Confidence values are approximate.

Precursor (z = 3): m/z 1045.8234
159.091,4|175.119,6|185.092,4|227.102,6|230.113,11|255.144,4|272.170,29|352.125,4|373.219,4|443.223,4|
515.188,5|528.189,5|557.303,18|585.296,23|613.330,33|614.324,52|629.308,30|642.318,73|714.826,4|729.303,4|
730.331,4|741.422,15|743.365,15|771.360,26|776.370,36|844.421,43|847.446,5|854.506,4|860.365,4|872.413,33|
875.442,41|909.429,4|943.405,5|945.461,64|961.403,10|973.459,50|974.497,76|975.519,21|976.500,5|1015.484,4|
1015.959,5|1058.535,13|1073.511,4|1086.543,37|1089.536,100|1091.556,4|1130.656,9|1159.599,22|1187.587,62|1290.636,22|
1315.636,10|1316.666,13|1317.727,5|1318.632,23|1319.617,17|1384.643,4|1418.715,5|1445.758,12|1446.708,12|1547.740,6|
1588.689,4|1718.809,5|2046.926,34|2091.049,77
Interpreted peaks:
159.09 → imm(W)
175.12 → y1
185.09 → internal-PS
227.10 → internal-PE
230.11 → internal-TQ
255.14 → y2-NH3
272.17 → y2
373.22 → y3
443.22 → b4
557.30 → y5
614.32 → y6
629.31 → b5
743.37 → y7
776.37 → b6
844.42 → y8
847.45 → a7
875.44 → b7
909.43 → b16++
973.46 → y9
974.50 → b8
1086.54 → y10
1089.54 → b9
1187.59 → y11
1315.64 → b11
1318.63 → y12
1384.64 → b12-H2O
1446.71 → y13
1547.74 → y14
2046.93 → y19
Match: KQDAWFVVDPESGETQMTLT[Formyl]TEGPSTPR
Probability correct: 0.45
Alternatives: KQDAWFVVDPESGETQMTLTT[Formyl]EGPSTPR - 0.20; KQDAWFVVDPESGETQMTLTTEGPS[Formyl]TPR - 0.15
Precursor neutral mass: 3134.448 Da

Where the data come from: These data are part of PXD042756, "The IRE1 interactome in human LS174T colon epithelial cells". The origin of the sample is Homo sapiens. Sample conditions: strain: LS174T; material: colon epithelial cell line. Digestion of the proteins employed trypsin. Spectra were acquired on Q Exactive. Where isotope peaks gave a fragment's charge, it was converted to its singly charged m/z.